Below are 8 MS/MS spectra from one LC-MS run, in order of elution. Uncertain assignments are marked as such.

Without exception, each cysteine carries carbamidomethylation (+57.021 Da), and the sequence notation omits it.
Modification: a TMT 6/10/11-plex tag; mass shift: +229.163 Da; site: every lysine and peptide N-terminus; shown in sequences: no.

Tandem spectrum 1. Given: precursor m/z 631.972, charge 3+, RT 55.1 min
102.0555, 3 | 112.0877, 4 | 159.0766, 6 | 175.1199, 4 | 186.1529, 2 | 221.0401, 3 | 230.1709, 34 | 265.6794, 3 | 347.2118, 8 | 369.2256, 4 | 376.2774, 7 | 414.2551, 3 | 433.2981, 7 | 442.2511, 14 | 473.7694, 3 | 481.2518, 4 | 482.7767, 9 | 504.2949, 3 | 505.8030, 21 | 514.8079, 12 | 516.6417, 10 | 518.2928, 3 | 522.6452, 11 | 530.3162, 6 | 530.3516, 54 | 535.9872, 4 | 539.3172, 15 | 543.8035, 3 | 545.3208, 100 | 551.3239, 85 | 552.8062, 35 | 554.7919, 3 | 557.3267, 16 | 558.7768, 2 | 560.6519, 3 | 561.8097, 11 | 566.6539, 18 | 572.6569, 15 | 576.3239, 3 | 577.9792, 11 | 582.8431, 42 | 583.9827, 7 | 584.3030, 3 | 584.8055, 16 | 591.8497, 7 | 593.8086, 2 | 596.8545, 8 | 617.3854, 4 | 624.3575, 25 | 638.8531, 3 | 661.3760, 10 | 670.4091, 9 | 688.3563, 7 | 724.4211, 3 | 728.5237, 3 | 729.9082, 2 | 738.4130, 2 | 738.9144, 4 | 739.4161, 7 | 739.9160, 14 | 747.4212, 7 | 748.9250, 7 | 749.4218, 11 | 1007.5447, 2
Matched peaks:
102.0555  imm E
112.0877  imm R-NH3
230.1709  cleaved tag
265.6794  y(3)++
376.2774  y(1)
414.2551  y(6)-NH3++
433.2981  y(2)
442.2511  b(2)-CH4SO
505.8030  y(8)-H3PO4++
530.3516  y(3)
554.7919  y(8)++
617.3854  y(4)
670.4091  y(5)-H2O
688.3563  b(4)-H3PO4
What it could be:
#1 M[Oxidation]ELS[Phospho]PS[Phospho]RASPGK [65%]
#2 M[Oxidation]ELS[Phospho]PSRAS[Phospho]PGK [25%]

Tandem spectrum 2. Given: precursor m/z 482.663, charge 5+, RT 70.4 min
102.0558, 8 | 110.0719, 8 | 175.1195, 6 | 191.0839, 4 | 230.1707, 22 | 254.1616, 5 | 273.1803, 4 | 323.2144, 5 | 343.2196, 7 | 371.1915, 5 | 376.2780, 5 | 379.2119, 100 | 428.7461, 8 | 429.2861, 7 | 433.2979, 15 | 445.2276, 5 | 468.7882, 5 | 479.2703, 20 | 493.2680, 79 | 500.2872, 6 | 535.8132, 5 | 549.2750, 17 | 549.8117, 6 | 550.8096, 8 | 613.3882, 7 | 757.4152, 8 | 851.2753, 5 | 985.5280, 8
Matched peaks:
102.0558  imm E
230.1707  cleaved tag
254.1616  internal-PR
376.2780  y(1)
379.2119  b(5)++
428.7461  b(6)++
433.2979  y(2)
493.2680  b(7)++
500.2872  y(7)-H3PO4++
549.2750  y(7)++
549.8117  b(8)++
550.8096  y(8)-H3PO4++
613.3882  y(4)-CH4SO
757.4152  b(5)
985.5280  b(7)
What it could be:
#1 RANADVEIITPRS[Phospho]PM[Oxidation]GK [90%]
#2 RANADVEIIT[Phospho]PRSPM[Oxidation]GK [5%]
Molecular formula: C94[13C]8H176N27[15N]2O33PS; Monoisotopic mass: 2408.2653 Da; Intensity explained: 78%; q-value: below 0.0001; Stretches of unproven order: R1-D5, I9-T10, P11-M15

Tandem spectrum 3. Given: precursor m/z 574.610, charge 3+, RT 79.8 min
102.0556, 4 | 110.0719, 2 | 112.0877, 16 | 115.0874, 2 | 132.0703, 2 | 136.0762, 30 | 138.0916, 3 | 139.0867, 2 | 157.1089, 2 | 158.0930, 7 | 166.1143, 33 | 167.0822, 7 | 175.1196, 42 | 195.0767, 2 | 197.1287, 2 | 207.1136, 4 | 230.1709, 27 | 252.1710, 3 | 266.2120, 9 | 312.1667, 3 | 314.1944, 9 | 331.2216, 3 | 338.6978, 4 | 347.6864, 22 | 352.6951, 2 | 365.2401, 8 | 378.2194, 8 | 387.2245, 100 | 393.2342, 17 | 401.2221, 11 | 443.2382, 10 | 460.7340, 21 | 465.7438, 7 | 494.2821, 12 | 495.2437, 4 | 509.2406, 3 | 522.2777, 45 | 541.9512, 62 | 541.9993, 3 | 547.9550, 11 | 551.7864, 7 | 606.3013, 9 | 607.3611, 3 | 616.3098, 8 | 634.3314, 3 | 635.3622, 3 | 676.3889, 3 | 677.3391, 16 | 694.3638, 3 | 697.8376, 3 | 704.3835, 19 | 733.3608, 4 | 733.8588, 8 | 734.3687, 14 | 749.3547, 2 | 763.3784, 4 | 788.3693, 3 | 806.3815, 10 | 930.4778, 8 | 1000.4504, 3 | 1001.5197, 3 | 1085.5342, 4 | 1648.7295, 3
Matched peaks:
102.0556  imm E
112.0877  imm R-NH3
136.0762  imm Y
157.1089  y(1)-H2O
158.0930  y(1)-NH3
166.1143  y(2)++
175.1196  y(1)
230.1709  cleaved tag
312.1667  y(4)++
314.1944  y(2)-NH3
331.2216  y(2)
347.6864  y(5)++
365.2401  a(1)
393.2342  b(1)
443.2382  y(3)-NH3
460.7340  y(7)++
494.2821  a(2)
495.2437  y(8)-H3PO4++
522.2777  b(2)
541.9512  p-H3PO4+++
551.7864  y(9)-H3PO4++
606.3013  y(4)-NH3
607.3611  a(3)
616.3098  y(10)-H3PO4++
635.3622  b(3)
677.3391  y(5)-NH3
694.3638  y(5)
704.3835  b(4)-H3PO4
806.3815  y(6)-NH3
930.4778  b(6)-H3PO4
1001.5197  b(7)-H3PO4
What it could be:
#1 YEIS[Phospho]PEAYERR [99%]
Molecular formula: C70[13C]4H114N18[15N]O26P; Monoisotopic mass: 1720.8025 Da; Intensity explained: 66%; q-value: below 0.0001; Stretches of unproven order: P5-E6, Y8-E9

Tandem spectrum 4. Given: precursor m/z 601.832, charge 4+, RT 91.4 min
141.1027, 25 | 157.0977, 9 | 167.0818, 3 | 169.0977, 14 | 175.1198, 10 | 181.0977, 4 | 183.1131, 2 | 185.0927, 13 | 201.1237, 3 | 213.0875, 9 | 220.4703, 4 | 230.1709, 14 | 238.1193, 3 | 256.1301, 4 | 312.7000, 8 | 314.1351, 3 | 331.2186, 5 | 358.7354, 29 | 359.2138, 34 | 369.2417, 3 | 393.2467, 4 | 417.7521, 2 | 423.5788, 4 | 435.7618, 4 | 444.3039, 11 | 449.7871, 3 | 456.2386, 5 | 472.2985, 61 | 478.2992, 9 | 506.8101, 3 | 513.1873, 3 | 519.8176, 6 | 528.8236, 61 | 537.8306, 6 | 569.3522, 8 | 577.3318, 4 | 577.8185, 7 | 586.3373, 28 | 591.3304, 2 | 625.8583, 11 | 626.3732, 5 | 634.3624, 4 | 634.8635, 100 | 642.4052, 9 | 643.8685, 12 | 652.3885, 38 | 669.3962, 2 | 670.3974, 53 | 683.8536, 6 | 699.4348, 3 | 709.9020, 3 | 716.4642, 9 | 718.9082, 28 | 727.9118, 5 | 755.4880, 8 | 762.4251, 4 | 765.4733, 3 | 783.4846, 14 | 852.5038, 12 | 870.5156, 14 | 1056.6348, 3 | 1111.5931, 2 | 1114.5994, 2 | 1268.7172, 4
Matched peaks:
141.1027  internal-PA-CO
157.0977  internal-SP-CO
167.0818  internal-SP-H2O
169.0977  internal-PA
175.1198  y(1)
183.1131  internal-LS-H2O
185.0927  internal-SP
201.1237  internal-LS
213.0875  internal-PD
230.1709  cleaved tag
238.1193  internal-SPA-H2O
256.1301  internal-SPA
314.1351  internal-PDT
331.2186  a(1)
358.7354  y(4)++
359.2138  b(1)
393.2467  y(5)-H3PO4++
444.3039  a(2)
449.7871  y(6)-H3PO4++
456.2386  y(10)+++
472.2985  b(2)
478.2992  y(7)-H3PO4++
528.8236  y(8)-H3PO4++
569.3522  b(3)
577.3318  p-H3PO4++++
577.8185  y(8)++
586.3373  y(9)-H3PO4++
634.8635  y(10)-H3PO4++
642.4052  a(4)
652.3885  b(4)-H2O
670.3974  b(4)
683.8536  y(10)++
699.4348  y(4)-NH3
716.4642  y(4)
718.9082  y(12)-H3PO4++
755.4880  a(5)
762.4251  y(13)-H3PO4++
765.4733  b(5)-H2O
783.4846  b(5)
852.5038  b(6)-H2O
870.5156  b(6)
1056.6348  y(8)-H3PO4
1268.7172  y(10)-H3PO4
What it could be:
#1 ELPTLSPAPDTGLS[Phospho]PSKR [99%]
Molecular formula: C97[13C]8H177N24[15N]2O35P; Monoisotopic mass: 2403.2816 Da; Intensity explained: 88%; Stretches of unproven order: P7-A8, P9-D10, T11-S14, P15-K17

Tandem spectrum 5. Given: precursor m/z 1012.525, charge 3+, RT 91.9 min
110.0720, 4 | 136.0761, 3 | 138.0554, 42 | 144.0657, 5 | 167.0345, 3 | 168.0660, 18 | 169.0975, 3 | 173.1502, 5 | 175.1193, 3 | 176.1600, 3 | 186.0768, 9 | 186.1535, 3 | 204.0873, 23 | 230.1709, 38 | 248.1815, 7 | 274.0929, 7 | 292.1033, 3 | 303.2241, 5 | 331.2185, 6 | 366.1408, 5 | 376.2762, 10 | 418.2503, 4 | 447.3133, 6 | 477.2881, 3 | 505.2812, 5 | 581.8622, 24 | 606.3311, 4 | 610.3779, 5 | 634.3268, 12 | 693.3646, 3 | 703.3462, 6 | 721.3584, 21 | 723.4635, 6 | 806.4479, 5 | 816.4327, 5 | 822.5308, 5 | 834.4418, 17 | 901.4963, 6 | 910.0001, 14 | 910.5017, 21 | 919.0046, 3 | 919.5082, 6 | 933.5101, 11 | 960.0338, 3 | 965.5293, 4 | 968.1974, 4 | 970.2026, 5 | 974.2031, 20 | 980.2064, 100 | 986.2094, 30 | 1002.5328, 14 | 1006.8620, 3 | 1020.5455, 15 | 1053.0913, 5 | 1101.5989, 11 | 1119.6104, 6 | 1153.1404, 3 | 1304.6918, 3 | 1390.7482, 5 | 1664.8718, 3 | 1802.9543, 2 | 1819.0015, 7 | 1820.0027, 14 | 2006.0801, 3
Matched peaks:
136.0761  imm Y
230.1709  cleaved tag
303.2241  a(1)
331.2185  b(1)
376.2762  y(1)
418.2503  b(2)
447.3133  y(2)
477.2881  a(3)
505.2812  b(3)
581.8622  y(8)++
606.3311  a(4)
610.3779  y(3)
634.3268  b(4)
693.3646  a(5)
703.3462  b(5)-H2O
721.3584  b(5)
723.4635  y(4)
806.4479  a(6)
816.4327  b(6)-H2O
822.5308  y(5)
834.4418  b(6)
910.0001  y(16)-H3PO4++
910.5017  y(16)-H3PO4++ iso1
933.5101  b(7)
1002.5328  b(8)-H2O
1006.8620  p-NH3+++
1020.5455  b(8)
1101.5989  b(9)-H2O
1119.6104  b(9)
1819.0015  y(16)-H3PO4
1820.0027  y(16)-H3PO4 iso1
What it could be:
#1 TSSESIVSVPASSTSGS[Phospho]PSRVIYAK [95%]
Molecular formula: C122[13C]8H218N31[15N]2O47P; Monoisotopic mass: 3034.5630 Da; Intensity explained: 47%; Stretches of unproven order: P10-S17, P18-R20

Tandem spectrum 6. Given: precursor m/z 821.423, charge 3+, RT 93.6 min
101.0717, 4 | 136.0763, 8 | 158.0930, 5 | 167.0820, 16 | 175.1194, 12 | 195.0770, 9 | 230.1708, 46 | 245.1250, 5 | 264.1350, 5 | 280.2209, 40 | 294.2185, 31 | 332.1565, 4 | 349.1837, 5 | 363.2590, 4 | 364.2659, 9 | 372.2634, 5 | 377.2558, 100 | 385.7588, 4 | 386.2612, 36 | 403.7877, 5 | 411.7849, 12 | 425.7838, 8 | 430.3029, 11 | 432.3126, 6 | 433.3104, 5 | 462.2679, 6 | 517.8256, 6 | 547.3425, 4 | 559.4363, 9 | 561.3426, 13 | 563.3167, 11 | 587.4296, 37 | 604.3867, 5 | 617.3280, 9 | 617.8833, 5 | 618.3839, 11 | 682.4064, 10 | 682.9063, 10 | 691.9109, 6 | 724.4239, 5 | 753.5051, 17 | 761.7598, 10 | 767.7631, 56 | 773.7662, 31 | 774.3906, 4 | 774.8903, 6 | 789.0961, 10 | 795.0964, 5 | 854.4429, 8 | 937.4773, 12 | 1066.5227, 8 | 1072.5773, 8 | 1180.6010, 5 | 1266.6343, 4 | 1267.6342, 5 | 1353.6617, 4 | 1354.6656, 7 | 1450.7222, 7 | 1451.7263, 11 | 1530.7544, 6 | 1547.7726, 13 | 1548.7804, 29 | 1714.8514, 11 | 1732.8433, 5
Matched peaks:
101.0717  imm Q
136.0763  imm Y
158.0930  y(1)-NH3
175.1194  y(1)
230.1708  cleaved tag
245.1250  y(2)-NH3
294.2185  b(1)++
332.1565  y(3)-NH3
349.1837  y(3)
377.2558  b(3)-H3PO4++
425.7838  b(4)-H3PO4++
462.2679  y(4)
517.8256  b(6)-H3PO4++
559.4363  a(1)
561.3426  b(7)-H3PO4++
563.3167  y(5)
587.4296  b(1)
617.8833  b(8)-H3PO4++
682.4064  b(9)-H3PO4++
682.9063  b(9)-H3PO4++ iso1
753.5051  b(3)-H3PO4
854.4429  y(7)
937.4773  y(8)-CH4SO
1066.5227  y(9)-CH4SO
1266.6343  y(11)-CH4SO
1267.6342  y(11)-CH4SO iso1
1353.6617  y(12)-CH4SO
1354.6656  y(12)-CH4SO iso1
1450.7222  y(13)-CH4SO
1451.7263  y(13)-CH4SO iso1
1547.7726  y(14)-CH4SO
What it could be:
#1 KPS[Phospho]PPSSLEM[Oxidation]YQTLSSR [98%]
Molecular formula: C98[13C]8H175N24[15N]2O36PS; Monoisotopic mass: 2461.2330 Da; Intensity explained: 53%; Stretches of unproven order: P2-M10, Y11-Q12

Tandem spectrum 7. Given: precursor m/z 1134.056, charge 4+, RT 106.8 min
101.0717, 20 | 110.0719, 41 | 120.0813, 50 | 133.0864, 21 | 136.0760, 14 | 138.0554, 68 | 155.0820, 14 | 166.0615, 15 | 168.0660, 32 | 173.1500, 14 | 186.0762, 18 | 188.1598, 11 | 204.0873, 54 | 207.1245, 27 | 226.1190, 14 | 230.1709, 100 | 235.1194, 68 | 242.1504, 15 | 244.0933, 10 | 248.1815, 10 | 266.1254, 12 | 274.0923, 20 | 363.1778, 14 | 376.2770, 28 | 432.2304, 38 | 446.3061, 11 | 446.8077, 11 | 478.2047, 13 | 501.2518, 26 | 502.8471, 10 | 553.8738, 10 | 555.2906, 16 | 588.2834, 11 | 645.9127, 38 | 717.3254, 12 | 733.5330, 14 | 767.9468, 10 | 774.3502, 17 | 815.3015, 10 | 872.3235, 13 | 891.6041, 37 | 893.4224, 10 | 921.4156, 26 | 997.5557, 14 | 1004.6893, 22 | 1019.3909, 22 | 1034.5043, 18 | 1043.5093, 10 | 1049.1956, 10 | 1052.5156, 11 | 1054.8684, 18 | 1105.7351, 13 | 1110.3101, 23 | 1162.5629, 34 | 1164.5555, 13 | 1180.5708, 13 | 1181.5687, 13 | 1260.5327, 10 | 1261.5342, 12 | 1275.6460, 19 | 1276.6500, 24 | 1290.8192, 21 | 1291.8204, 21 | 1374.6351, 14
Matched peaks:
101.0717  imm Q
110.0719  imm H
120.0813  imm F
230.1709  cleaved tag
363.1778  internal-PHQ
376.2770  y(1)
432.2304  b(2)
446.3061  y(4)++
446.8077  y(4)++ iso1
478.2047  internal-PHQD
501.2518  b(3)-H3PO4
502.8471  y(5)++
588.2834  b(4)-H3PO4
645.9127  y(8)++
717.3254  b(5)-H3PO4
733.5330  y(2)
767.9468  y(10)++
774.3502  b(6)-H3PO4
815.3015  b(5)
872.3235  b(6)
891.6041  y(4)
921.4156  b(7)-H3PO4
1004.6893  y(5)
1019.3909  b(7)
1034.5043  b(8)-H3PO4
1105.7351  y(6)
1162.5629  b(9)-H3PO4
1260.5327  b(9)
1261.5342  b(9) iso1
1275.6460  b(10)-H3PO4
1276.6500  b(10)-H3PO4 iso1
1290.8192  y(8)
1291.8204  y(8) iso1
What it could be:
#1 SDS[Phospho]SEGFLQLPHQDSQDSSSVGSNSLEDGQTLGTKK [70%]
#2 SDSS[Phospho]EGFLQLPHQDSQDSSSVGSNSLEDGQTLGTKK [15%]

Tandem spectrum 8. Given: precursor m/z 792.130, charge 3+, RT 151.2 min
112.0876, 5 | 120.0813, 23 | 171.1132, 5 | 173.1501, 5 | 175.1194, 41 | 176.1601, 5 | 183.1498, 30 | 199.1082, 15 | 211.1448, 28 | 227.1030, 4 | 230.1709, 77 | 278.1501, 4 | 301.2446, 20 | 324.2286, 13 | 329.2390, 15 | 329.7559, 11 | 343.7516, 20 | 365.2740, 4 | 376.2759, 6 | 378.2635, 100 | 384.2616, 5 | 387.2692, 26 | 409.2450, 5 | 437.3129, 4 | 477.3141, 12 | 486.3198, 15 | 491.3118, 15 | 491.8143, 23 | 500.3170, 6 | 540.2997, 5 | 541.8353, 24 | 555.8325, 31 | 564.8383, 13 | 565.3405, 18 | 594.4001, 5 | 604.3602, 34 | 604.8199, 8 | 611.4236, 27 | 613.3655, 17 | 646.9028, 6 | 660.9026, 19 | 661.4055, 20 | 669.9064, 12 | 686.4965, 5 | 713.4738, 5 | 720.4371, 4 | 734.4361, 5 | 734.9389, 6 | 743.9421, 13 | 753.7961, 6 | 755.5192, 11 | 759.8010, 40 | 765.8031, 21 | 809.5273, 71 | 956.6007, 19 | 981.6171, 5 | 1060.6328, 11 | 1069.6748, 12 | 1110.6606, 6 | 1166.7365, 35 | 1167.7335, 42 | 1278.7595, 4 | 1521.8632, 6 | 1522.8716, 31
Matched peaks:
112.0876  imm R-NH3
120.0813  imm F
171.1132  internal-PT-CO
175.1194  y(1)
183.1498  internal-PL-CO
199.1082  internal-PT
211.1448  internal-PL
227.1030  internal-PE
230.1709  cleaved tag
301.2446  a(1)
324.2286  internal-PLL
329.2390  b(1)
343.7516  b(2)++
378.2635  b(3)-H3PO4++
384.2616  y(3)-NH3
409.2450  internal-PTPL
437.3129  internal-PLLL
491.3118  b(5)-H3PO4++
540.2997  b(5)++
555.8325  b(6)-H3PO4++
594.4001  y(5)-NH3
604.3602  b(7)-H3PO4++
604.8199  b(6)++
611.4236  y(5)
660.9026  b(8)-H3PO4++
661.4055  b(8)-H3PO4++ iso1
686.4965  b(2)
734.4361  b(9)-H3PO4++
734.9389  b(9)-H3PO4++ iso1
755.5192  b(3)-H3PO4
809.5273  y(7)
956.6007  y(8)
981.6171  b(5)-H3PO4
1069.6748  y(9)
1110.6606  b(6)-H3PO4
1166.7365  y(10)
1167.7335  y(10) iso1
1278.7595  y(11)-NH3
1521.8632  y(13)
What it could be:
#1 VKS[Phospho]PEEPLFPTPLLLR [99%]
Molecular formula: C103[13C]8H183N22[15N]2O30P; Monoisotopic mass: 2373.3479 Da; Intensity explained: 70%; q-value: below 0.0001; Stretches of unproven order: P4-E5, P10-T11, P12-L15

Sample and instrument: Species: Mus musculus. Experimental condition: method: TMT labelled, phosphopeptide enrichment, LC-MS/MS. Cleaved with trypsin. Precursor fragmentation: HCD.